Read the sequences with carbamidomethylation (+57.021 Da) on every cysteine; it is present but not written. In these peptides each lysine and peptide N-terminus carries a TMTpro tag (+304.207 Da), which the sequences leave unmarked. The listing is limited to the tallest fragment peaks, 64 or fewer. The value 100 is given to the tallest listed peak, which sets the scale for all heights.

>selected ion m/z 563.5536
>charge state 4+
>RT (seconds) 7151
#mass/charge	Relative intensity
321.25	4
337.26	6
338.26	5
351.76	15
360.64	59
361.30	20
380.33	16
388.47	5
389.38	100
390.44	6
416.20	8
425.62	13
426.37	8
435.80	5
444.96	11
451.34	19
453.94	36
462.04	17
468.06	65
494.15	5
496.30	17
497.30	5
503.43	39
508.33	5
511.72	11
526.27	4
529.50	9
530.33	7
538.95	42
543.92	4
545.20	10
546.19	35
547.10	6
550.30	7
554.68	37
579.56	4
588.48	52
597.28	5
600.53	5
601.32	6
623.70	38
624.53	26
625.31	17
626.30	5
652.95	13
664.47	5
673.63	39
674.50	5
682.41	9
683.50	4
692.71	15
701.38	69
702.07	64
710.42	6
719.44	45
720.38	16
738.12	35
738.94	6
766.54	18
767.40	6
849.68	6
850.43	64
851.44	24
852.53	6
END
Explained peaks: y5++ at 389.38; y1 at 451.34; y6++ at 453.94; y7++ at 503.43; y2 at 508.33; y8++ at 538.95; y9++ or b8++ at 588.48; b9++ at 623.70; y10++ at 652.95; b10++ at 673.63; y11++ or b4-H2O at 701.38; b4 at 719.44; b11++ at 738.12; b12++ at 766.54; b5 at 850.43; b5 isotope at 851.44
Proposed peptides:
  LDADMPEVAVEGPN[Deamidated]GK - 85%
Theoretical neutral mass: 2250.1699 Da
Mass error: +6.8 ppm
Cleavages seen: 10 of 15
Protein match: Neuroblast differentiation-associated protein AHNAK (AHNAK, Q09666)
Residues: 2353-2368
Taxon: Homo sapiens
Measured neutral mass: 2250.185 Da
Residues whose order the peaks leave open: L1-D4, E7-V8, P13-N14

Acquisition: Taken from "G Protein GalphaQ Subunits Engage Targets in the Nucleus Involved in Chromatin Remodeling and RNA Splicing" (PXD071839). Sampled organism(s): Homo sapiens. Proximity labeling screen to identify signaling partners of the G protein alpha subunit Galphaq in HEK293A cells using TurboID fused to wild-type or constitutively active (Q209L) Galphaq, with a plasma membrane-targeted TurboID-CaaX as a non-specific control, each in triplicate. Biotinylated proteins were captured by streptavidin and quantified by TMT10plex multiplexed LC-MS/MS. The sample: strain: HEK293A; material: cells; extract: streptavidin pulldown of biotinylated proteins; multiplexed conditions: Galphaq(Q209L)-TurboID, Galphaq(wild type)-TurboID, TurboID-CaaX control. Protease for the digest: trypsin. For these measurements the instrument was Orbitrap Fusion and fragmentation was done by CID. Low-resolution MS/MS; allow 0.5 m/z on fragment masses.